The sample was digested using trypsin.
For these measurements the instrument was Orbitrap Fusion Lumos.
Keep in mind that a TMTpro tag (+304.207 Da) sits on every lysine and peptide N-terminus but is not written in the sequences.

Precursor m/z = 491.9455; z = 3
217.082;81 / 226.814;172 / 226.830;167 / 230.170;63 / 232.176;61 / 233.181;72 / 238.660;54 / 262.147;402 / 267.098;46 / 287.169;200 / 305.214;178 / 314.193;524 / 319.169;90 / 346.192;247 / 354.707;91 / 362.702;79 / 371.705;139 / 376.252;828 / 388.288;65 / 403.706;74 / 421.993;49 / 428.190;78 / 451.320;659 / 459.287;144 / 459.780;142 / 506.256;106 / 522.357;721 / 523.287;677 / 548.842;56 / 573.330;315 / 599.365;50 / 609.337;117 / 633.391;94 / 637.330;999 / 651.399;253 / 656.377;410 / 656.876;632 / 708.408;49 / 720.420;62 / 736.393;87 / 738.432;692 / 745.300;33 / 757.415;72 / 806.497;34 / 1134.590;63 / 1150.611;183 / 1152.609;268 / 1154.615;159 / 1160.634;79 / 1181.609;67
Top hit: AM[Oxidation]NVSEAK, probability 99%
Molecular formula: C50[13C]14H110N12[15N]4O20S
Calculated monoisotopic mass: 1472.8154 Da
Precursor mass error: -0.5 ppm
Bonds covered: 7 of 7
Residues the ladder does not order: none
Fragment assignments:
637.330 b3
376.252 b1
522.357 y2
738.432 y4
523.287 b2
451.320 y1
573.330 b3-CH4SO
651.399 y3
305.214 cleaved tag
459.287 b2-CH4SO
609.337 a3
633.391 y3-H2O
736.393 b4
217.082 internal SE
720.420 y4-H2O
708.408 a4